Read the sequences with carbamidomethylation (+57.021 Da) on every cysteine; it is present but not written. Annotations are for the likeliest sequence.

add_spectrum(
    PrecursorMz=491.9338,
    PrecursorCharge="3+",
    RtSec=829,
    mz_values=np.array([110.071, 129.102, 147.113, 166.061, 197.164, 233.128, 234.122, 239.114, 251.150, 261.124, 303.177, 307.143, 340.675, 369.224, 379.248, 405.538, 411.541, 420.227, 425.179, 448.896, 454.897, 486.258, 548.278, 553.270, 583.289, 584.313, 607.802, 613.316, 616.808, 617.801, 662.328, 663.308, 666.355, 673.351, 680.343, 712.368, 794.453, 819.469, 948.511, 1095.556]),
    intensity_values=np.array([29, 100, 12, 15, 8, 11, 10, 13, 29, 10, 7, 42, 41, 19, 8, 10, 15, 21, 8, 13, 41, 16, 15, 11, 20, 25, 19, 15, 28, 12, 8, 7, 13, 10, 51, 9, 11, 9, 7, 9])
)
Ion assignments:
- immonium H, 110.071
- y1-H2O, 129.102
- y1, 147.113
- PY-CO internal, 233.128
- HT internal, 239.114
- IH internal, 251.150
- PY internal, 261.124
- y2, 307.143
- y5++, 340.675
- b3, 379.248
- y10+++, 411.541
- y3, 420.227
- HTGE internal, 425.179
- p-NH3+++, 486.258
- y9++, 548.278
- y4, 583.289
- y10-H2O++, 607.802
- y10++, 616.808
- b6, 666.355
- y11++, 673.351
- y5, 680.343
- b7, 794.453
- y9, 1095.556
Proposed sequence: KIHTGEKPYICK
P(correct): 0.99
PTMs: only the fixed ones
Elemental formula: C66H108N18O18S
Theoretical neutral mass: 1472.7810 Da
Precursor mass error: -0.9 ppm
Intensity explained: 70%
Cleavages seen: 9 of 11
Residues whose order the peaks leave open: T4-E6

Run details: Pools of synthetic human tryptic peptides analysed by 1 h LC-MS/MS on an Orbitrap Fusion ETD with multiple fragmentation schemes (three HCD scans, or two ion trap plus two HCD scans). Sample details: run type: standard. The spectra were recorded with HCD fragmentation. No biological sample was used; the peptides were synthesised.